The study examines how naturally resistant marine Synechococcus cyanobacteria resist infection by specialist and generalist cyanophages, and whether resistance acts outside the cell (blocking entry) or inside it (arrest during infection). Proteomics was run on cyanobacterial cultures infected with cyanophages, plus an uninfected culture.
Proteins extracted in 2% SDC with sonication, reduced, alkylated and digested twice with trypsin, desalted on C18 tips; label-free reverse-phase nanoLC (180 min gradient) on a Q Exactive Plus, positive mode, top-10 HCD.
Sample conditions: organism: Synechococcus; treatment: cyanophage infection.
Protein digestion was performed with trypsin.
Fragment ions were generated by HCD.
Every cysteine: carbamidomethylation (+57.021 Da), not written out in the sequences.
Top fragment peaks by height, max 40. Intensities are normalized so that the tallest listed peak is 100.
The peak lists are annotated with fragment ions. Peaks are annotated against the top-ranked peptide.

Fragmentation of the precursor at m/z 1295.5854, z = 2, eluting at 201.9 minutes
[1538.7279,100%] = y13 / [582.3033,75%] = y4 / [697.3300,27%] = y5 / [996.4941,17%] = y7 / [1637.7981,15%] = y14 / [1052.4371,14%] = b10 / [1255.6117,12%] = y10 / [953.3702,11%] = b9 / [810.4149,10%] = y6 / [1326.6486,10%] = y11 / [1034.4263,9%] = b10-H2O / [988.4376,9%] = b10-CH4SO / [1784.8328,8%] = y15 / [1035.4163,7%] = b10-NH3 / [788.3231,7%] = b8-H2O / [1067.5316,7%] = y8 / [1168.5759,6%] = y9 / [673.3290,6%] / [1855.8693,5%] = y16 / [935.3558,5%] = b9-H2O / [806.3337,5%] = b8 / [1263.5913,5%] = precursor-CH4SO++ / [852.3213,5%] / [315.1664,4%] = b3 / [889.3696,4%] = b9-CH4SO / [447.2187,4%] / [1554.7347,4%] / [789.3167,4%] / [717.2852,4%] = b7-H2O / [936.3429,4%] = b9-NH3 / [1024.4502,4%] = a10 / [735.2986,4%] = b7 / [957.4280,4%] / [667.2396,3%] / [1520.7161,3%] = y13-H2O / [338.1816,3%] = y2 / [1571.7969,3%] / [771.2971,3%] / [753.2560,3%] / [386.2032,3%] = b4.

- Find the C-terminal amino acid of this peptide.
  R (arginine).

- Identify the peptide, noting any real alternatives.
  SINASDM(ox)AM(ox)VPDASTAWIDPFYR
ID confidence: firm

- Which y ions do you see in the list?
  y2, y4, y5, y6, y7, y8, y9, y10, y11, y13, y14, y15 and y16.

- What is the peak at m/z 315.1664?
  The ion observed at m/z 315.1664 is b3. It represents the first 3 residues (SIN), charge 1+.